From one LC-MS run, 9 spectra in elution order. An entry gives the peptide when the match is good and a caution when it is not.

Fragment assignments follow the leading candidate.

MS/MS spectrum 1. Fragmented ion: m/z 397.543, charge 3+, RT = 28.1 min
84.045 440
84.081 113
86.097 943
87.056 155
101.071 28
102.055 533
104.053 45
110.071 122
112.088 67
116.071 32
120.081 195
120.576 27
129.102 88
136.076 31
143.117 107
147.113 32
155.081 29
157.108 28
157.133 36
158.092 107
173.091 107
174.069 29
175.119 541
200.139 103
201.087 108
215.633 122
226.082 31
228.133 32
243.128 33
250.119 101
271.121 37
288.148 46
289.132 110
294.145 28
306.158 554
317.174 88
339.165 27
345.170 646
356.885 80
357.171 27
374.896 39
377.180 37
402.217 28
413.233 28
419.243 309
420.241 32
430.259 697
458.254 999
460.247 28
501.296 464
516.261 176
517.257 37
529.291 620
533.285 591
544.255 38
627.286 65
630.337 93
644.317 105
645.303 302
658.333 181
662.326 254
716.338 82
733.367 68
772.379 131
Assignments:
175.119 → y1+
306.158 → y2+
419.243 → y3+
533.285 → y4+
662.326 → y5+
733.367 → y6+
288.148 → b2+
345.170 → b3+
173.091 → b3++
458.254 → b4+
529.291 → b5+
658.333 → b6+
772.379 → b7+
157.108 → y1-H2O+
158.092 → y1-NH3+
289.132 → y2-NH3+
402.217 → y3-NH3+
516.261 → y4-NH3+
644.317 → y5-H2O+
645.303 → y5-NH3+
716.338 → y6-NH3+
271.121 → b2-NH3+
317.174 → a3+
430.259 → a4+
501.296 → a5+
630.337 → a6+
200.139 → internal-NL-CO
201.087 → internal-AE
228.133 → internal-NL
84.045 → Imm-E-H2O
86.097 → Imm-L/I
87.056 → Imm-N
102.055 → Imm-E
104.053 → Imm-M
112.088 → Imm-R-NH3
Putative IDs:
- RMGIAENLMR [0.99]
Bonds covered: 8 of 9
Measured neutral mass: 1189.607 Da

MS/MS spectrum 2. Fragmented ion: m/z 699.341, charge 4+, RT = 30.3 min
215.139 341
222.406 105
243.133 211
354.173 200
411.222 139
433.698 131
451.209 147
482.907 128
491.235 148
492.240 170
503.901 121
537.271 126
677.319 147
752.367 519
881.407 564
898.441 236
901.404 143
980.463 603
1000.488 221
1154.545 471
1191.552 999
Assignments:
411.222 → y3+
980.463 → y8+
1191.552 → y10+
901.404 → b7+
451.209 → b7++
1000.488 → b8+
677.319 → b11++
433.698 → y7-NH3++
492.240 → b8-NH3++
215.139 → internal-IT
354.173 → internal-PQQ
491.235 → internal-PQQH
Putative IDs:
- KEQQHSYVPQQHLPNPEDDITYK [0.90]
Bonds covered: 6 of 22
Measured neutral mass: 2793.335 Da

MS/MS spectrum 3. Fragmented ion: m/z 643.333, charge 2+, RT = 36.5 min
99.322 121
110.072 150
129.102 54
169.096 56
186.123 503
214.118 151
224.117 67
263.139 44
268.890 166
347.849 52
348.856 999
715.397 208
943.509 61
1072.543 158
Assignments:
715.397 → y6+
943.509 → y8+
1072.543 → y9+
214.118 → b2+
129.102 → y1-H2O+
186.123 → a2+
Putative IDs:
- NVEDLPTQLEK [0.85]
- none of these [0.15]
Bonds covered: 3 of 10
Measured neutral mass: 1284.651 Da

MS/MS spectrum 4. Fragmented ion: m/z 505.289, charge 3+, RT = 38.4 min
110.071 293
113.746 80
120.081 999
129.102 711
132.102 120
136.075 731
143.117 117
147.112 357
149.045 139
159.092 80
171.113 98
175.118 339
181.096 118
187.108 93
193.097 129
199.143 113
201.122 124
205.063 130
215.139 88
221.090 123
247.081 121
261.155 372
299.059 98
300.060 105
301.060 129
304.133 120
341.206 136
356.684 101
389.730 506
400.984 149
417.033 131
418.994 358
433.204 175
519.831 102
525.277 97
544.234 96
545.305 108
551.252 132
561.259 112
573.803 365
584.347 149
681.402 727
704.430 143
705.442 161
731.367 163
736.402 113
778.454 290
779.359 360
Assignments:
175.118 → y1+
584.347 → y5+
681.402 → y6+
341.206 → y6++
778.454 → y7+
389.730 → y7++
736.402 → b6+
120.081 → Imm-F
136.075 → Imm-Y
Putative IDs:
- KVYTPFPPAQLPR [0.90]
Bonds covered: 4 of 12
Measured neutral mass: 1512.845 Da

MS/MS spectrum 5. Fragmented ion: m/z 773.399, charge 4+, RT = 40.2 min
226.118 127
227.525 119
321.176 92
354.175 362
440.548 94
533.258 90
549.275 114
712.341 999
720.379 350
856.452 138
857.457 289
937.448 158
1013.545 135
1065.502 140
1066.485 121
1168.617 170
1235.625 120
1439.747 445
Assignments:
321.176 → y3+
1168.617 → y11+
1439.747 → y14+
720.379 → y14++
1013.545 → y20++
549.275 → b5+
712.341 → b6+
937.448 → b8+
1065.502 → b9+
533.258 → b9++
1235.625 → b11+
226.118 → internal-PQ
354.175 → internal-PQQ
Putative IDs:
- RSSFAYPQQVAITTTPSSPNSSHVLLSSK [0.90]
Bonds covered: 8 of 28
Measured neutral mass: 3089.567 Da

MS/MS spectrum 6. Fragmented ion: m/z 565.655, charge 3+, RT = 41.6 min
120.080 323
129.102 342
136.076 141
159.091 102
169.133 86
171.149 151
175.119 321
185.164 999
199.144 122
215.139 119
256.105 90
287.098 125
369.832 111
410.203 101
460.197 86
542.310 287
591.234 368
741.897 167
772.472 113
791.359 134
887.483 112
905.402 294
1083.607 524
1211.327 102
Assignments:
175.119 → y1+
772.472 → y6+
887.483 → y7+
1083.607 → y9+
542.310 → y9++
741.897 → y14++
185.164 → a2+
287.098 → internal-GGGD
Putative IDs:
- LVGGGDLPVDKEILNR [0.90]
Bonds covered: 5 of 15
Measured neutral mass: 1693.943 Da

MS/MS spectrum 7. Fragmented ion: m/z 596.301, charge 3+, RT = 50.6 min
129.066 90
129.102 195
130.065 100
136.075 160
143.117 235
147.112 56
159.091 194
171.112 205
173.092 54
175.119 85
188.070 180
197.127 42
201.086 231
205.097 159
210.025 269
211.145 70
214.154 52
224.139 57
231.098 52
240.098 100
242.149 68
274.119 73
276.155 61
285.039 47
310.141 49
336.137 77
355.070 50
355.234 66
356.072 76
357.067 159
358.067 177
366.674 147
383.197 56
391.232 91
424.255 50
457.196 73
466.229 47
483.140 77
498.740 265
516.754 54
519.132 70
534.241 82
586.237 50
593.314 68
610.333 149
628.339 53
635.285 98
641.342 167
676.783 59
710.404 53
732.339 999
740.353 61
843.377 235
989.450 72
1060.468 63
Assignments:
147.112 → y1+
276.155 → y2+
534.241 → y4+
635.285 → y5+
732.339 → y6+
366.674 → y6++
989.450 → y8+
1060.468 → y9+
242.149 → b2+
355.234 → b3+
628.339 → b5+
129.102 → y1-H2O+
843.377 → y7-NH3+
224.139 → b2-H2O+
424.255 → b4-H2O+
610.333 → b5-H2O+
214.154 → a2+
586.237 → internal-PTEEE
159.091 → Imm-W
Putative IDs:
- QLLSWVAEQPTEEEK [0.99]
Bonds covered: 10 of 14
Measured neutral mass: 1785.881 Da

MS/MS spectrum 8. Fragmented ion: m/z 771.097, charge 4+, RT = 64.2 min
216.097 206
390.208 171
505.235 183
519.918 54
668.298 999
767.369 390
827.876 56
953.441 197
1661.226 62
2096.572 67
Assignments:
390.208 → y3+
505.235 → y4+
668.298 → y5+
767.369 → y6+
953.441 → y7+
216.097 → b3+
Putative IDs:
- SGALSENDNMVTLHDVMDAQWVYDNTR [0.60]
- none of these [0.40]
Measured neutral mass: 3080.359 Da

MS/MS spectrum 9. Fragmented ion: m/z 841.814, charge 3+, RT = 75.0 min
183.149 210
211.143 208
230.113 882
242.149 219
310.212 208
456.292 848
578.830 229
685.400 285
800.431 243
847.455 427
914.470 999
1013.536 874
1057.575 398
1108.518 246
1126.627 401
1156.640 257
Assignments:
456.292 → y4+
685.400 → y6+
800.431 → y7+
914.470 → y8+
1013.536 → y9+
1126.627 → y10+
847.455 → b7+
1057.575 → b9+
1156.640 → b10+
578.830 → b10++
183.149 → internal-PI-CO
211.143 → internal-PI
230.113 → internal-TQ
242.149 → internal-IQ
310.212 → internal-VPI
Putative IDs:
- YLKDEVVPIVIQIVNDTQPAIR [0.90]
Bonds covered: 9 of 21
Measured neutral mass: 2522.420 Da

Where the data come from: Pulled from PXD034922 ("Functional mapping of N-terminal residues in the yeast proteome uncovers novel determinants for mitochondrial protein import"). The sample analysed here came from Saccharomyces cerevisiae. The study tests whether N-terminal acetyltransferases NatA, NatB and NatC bind translating ribosomes that make specific sets of proteins, especially mitochondrial precursors for NatC. Protein A-tagged catalytic subunits (Ard1p, Nat3p, Mak3p) were immunoprecipitated by selective translating ribosome affinity purification, with an untagged strain as control. Co-purified proteins were identified by label-free LC-MS/MS in two independent experiments. Enzyme used for proteolysis: trypsin. The fragmentation method was HCD, and the measurements were made on Q Exactive.